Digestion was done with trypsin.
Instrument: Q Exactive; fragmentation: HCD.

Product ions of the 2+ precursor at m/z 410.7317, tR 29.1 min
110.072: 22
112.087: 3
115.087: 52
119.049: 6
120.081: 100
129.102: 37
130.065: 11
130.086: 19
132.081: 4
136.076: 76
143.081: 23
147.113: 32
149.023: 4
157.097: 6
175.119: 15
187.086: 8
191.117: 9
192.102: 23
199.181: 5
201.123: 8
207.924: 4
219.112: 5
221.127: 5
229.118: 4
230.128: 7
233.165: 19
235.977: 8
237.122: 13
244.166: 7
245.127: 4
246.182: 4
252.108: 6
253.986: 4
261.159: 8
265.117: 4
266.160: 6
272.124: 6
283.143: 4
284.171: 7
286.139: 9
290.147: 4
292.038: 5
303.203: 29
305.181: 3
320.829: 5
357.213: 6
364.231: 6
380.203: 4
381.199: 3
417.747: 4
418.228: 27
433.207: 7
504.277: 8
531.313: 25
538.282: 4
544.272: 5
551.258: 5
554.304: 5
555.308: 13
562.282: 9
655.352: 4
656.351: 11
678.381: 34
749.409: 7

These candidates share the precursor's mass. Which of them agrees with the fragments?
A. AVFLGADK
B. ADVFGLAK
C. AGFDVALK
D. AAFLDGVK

Answer: D, AAFLDGVK.

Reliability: firm
Annotated peaks: [(115.09, "a(2)"), (120.08, "imm. F"), (129.10, "y(1)-H2O"), (130.09, "y(1)-NH3"), (143.08, "b(2)"), (147.11, "y(1)"), (157.10, "int. GV"), (191.12, "int. AF-CO"), (201.12, "int. LD-CO"), (219.11, "int. AF"), (229.12, "int. LD"), (233.17, "int. FL-CO"), (246.18, "y(2)"), (261.16, "int. FL"), (266.16, "y(5)^2"), (272.12, "int. DGV"), (286.14, "int. LDG"), (290.15, "b(3)"), (303.20, "y(3)"), (418.23, "y(4)"), (433.21, "int. FLDG"), (531.31, "y(5)"), (678.38, "y(6)"), (749.41, "y(7)")]